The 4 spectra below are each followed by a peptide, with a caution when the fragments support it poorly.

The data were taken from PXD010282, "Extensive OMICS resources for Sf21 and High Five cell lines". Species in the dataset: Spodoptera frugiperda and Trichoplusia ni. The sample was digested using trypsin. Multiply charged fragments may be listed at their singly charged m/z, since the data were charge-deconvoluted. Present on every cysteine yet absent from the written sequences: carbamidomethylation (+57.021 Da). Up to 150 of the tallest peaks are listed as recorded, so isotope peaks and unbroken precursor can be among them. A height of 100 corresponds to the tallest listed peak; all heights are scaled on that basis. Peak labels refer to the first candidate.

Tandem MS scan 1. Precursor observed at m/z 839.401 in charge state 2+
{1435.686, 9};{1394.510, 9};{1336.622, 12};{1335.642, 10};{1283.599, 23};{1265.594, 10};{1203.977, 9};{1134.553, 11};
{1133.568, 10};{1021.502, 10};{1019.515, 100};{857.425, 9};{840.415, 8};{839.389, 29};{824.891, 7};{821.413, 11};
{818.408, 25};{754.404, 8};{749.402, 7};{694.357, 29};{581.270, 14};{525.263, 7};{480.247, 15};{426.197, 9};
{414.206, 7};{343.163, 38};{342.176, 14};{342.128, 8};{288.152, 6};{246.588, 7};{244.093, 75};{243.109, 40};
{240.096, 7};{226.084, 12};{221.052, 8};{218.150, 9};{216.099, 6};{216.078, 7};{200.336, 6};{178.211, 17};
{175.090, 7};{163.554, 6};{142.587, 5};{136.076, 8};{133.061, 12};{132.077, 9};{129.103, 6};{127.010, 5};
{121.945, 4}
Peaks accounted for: 218.150 [y2 +AK]; 480.247 [y4 +FD]; 1019.515 [y9]; 1134.553 [y10 +N(deam)]; 1265.594 [y11 +M]; 1336.622 [y12 +A]; 1435.686 [y13 +V]; 243.109 [b2 +NQ]; 342.176 [b3 +V]; 129.103 [y1-H2O]; 226.084 [b2-NH3]
Candidate peptides: {"NQVAMN(deam)PNNTIFDAK": "95%"}
Calculated mass: 1676.7828 Da
Precursor neutral mass: 1676.787 Da

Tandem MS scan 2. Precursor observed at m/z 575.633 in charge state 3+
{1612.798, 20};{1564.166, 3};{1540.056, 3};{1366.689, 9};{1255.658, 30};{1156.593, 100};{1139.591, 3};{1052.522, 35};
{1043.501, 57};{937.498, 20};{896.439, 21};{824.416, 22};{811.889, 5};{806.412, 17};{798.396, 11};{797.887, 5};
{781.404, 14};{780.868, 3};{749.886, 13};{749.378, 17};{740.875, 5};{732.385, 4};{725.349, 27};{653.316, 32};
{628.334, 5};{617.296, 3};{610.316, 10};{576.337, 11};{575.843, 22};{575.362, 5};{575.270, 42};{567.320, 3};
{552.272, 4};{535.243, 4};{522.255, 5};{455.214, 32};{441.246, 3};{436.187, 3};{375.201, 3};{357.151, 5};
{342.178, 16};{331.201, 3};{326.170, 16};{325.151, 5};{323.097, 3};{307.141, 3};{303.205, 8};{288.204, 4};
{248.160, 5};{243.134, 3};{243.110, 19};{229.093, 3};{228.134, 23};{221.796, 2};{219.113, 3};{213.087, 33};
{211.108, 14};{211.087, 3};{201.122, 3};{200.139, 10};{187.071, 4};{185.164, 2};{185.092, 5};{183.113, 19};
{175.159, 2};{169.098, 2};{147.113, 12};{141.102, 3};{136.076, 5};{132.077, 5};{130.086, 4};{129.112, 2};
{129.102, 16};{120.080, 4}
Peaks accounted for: 147.113 [y1 +K]; 653.316 [y5]; 781.404 [y6 +K]; 896.439 [y7 +D]; 1043.501 [y8 +F]; 522.255 [y8^2]; 1156.593 [y9 +L]; 1255.658 [y10 +V]; 628.334 [y10^2]; 749.378 [y12^2 +NQ]; 806.412 [y13^2 +N]; 228.134 [b2 +LN]; 342.178 [b3 +N]; 129.102 [y1-H2O]; 130.086 [y1-NH3]; 1366.689 [y11-NH3]; 740.875 [y12-NH3^2]; 797.887 [y13-NH3^2]; 211.108 [b2-NH3]; 325.151 [b3-NH3]; 552.272 [b5-NH3]; 200.139 [a2]; 229.093 [internal-NN]; 243.110 [internal-NQ]; 357.151 [internal-NNQ]; 120.080 [imm F]; 136.076 [imm Y]
Candidate peptides: {"LNNQVLFDKP(ox)TYEK": "45%"}
Precursor neutral mass: 1723.877 Da

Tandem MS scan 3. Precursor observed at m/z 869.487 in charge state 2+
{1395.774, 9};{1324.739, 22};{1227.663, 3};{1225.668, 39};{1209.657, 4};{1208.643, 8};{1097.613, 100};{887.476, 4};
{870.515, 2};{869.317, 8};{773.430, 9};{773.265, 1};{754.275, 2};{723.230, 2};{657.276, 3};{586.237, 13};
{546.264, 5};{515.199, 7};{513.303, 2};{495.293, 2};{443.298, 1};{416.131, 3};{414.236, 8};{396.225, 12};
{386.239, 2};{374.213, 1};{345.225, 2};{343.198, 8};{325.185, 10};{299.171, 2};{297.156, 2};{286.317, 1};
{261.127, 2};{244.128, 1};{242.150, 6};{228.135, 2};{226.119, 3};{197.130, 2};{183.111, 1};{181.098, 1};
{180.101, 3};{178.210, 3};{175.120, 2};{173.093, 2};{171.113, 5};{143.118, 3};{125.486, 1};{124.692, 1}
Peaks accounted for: 175.120 [y1 +R]; 345.225 [y3 +AV]; 773.430 [y6 +PLW(diox)]; 887.476 [y7 +N]; 1097.613 [y9 +PL]; 1225.668 [y10 +Q]; 1324.739 [y11 +V]; 1395.774 [y12 +A]; 171.113 [b2 +AV]; 242.150 [b3 +A]; 343.198 [b4 +T]; 414.236 [b5 +A]; 513.303 [b6 +V]; 546.264 [y4-NH3]; 1208.643 [y10-NH3]; 325.185 [b4-H2O]; 396.225 [b5-H2O]; 495.293 [b6-H2O]; 143.118 [a2]; 386.239 [a5]; 173.093 [internal-AT]; 226.119 [internal-QP]; 228.135 [internal-VQ]; 244.128 [internal-ATA]; 299.171 [internal-AVQ]
Candidate peptides: {"AVATAVQPLNPLW(diox)AVR": "90%"}
Calculated mass: 1736.9574 Da
Protein's organism: Trichoplusia ni
Precursor neutral mass: 1736.959 Da

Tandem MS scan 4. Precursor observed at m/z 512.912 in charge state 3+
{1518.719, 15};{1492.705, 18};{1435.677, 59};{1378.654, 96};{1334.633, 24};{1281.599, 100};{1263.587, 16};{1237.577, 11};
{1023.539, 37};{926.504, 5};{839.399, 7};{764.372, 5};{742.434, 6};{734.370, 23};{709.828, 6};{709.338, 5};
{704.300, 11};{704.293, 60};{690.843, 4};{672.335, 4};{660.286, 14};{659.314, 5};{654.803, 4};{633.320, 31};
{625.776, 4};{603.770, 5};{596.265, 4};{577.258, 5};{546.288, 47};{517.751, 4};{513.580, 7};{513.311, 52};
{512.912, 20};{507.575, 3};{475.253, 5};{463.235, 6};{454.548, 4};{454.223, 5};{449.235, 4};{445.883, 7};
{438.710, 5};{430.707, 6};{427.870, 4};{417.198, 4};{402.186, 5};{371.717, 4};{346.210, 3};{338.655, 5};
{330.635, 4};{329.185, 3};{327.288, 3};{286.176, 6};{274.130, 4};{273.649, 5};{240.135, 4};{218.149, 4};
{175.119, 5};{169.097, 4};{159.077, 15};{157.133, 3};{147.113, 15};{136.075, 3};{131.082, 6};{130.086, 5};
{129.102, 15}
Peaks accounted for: 147.113 [y1 +K]; 218.149 [y2 +A]; 346.210 [y3 +Q]; 475.253 [y4 +E]; 546.288 [y5 +A]; 273.649 [y5^2]; 633.320 [y6 +S]; 734.370 [y7 +T]; 1281.599 [y12]; 427.870 [y12^3]; 1378.654 [y13 +P]; 1435.677 [y14 +G]; 159.077 [b2 +TG]; 704.293 [b7]; 129.102 [y1-H2O]; 130.086 [y1-NH3]; 329.185 [y3-NH3]; 1263.587 [y12-H2O]; 709.338 [y14-H2O^2]; 709.828 [y14-NH3^2]; 131.082 [a2]; 512.912 [p^3]; 169.097 [internal-PA]
Candidate peptides: {"TGPPAIEVTSAEQAK + a calcium ion in place of two protons (+37.947 Da) (site open)": "90%"}
Protein's organism: Trichoplusia ni
Precursor neutral mass: 1535.714 Da